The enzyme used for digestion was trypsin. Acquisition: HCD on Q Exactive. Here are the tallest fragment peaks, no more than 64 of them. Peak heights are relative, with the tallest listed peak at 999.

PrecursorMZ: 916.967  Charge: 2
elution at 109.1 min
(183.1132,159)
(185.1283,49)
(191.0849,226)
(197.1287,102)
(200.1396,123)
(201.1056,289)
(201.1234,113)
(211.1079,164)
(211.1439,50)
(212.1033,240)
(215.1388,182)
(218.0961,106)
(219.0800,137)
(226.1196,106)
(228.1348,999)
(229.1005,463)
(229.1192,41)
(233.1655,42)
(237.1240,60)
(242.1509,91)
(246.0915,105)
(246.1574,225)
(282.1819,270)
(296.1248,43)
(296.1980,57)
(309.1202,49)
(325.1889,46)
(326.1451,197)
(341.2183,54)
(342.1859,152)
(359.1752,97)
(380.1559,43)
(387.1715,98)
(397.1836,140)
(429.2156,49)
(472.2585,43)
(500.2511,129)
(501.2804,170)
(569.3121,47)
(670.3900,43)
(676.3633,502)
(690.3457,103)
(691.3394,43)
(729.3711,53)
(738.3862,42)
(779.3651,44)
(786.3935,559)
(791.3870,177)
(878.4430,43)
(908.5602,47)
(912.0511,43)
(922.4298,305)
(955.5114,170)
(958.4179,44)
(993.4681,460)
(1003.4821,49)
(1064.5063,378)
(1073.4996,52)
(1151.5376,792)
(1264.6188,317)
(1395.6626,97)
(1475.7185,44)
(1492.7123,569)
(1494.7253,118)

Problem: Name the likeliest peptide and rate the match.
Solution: LNIPMLSAAMDTVTEAR
Reliability: 99%

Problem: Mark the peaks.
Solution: int LS-H2O at 183.1132; a2 at 200.1396; int PM-CO at 201.1056; int LS at 201.1234; b2-NH3 at 211.1079; int IP at 211.1439; b2 at 228.1348; int PM at 229.1005; y2 at 246.1574; int NIP at 325.1889; b3 at 341.2183; int IPM at 342.1859; int PMLS at 429.2156; int PMLSA at 500.2511; b5 at 569.3121; y6 at 676.3633; y7 at 791.3870; y8 at 922.4298; y9 at 993.4681; y10 at 1064.5063; y11 at 1151.5376; y12 at 1264.6188; y13 at 1395.6626; y14 at 1492.7123

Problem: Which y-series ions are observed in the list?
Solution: y2, y6, y7, y8, y9, y10, y11, y12, y13 and y14.

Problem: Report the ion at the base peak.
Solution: mz=228.1348; ion=b2; description=the first 2 residues (LN), charge 1+

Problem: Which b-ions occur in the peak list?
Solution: b2, b3 and b5.

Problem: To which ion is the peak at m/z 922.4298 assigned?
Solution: That peak, m/z 922.4298, is y8: the last 8 residues (MDTVTEAR), charge 1+.